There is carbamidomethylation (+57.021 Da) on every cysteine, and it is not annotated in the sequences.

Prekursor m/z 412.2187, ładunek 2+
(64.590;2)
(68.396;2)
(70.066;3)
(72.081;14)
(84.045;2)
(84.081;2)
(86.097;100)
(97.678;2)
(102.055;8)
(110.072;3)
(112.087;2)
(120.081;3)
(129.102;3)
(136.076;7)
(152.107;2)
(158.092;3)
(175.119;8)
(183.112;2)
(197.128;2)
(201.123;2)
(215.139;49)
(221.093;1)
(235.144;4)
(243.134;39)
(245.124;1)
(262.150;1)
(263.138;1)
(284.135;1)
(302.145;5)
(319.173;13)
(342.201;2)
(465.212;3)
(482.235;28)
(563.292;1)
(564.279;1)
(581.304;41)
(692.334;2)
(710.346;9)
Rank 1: LEVYGSR (0.99)
Formula: C36H58N10O12; Error: -0.9 ppm; Backbone bonds with an ion: 6 of 6; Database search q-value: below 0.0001; Order not shown by the fragments: none
Interpreted peaks:
72.081  imm(V)
84.045  imm(E-H2O)
86.097  imm(L/I)
102.055  imm(E)
112.087  imm(R-NH3)
136.076  imm(Y)
158.092  y1-NH3+
175.119  y1+
215.139  a2+
221.093  internal YG
235.144  internal VY-CO
243.134  b2+
245.124  y2-NH3+
262.150  y2+
263.138  internal VY
302.145  y3-NH3+
319.173  y3+
342.201  b3+
465.212  y4-NH3+
482.235  y4+
563.292  y5-H2O+
564.279  y5-NH3+
581.304  y5+
692.334  y6-H2O+
710.346  y6+

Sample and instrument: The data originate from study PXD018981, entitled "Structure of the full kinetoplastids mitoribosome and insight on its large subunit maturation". Species listed for the study: Leishmania tarentolae and Trypanosoma cruzi cruzi. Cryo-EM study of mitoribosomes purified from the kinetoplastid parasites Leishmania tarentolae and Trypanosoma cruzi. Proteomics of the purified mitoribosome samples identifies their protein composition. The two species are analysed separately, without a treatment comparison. Proteolysis: trypsin. The instrument was Q Exactive, and the fragmentation method was HCD.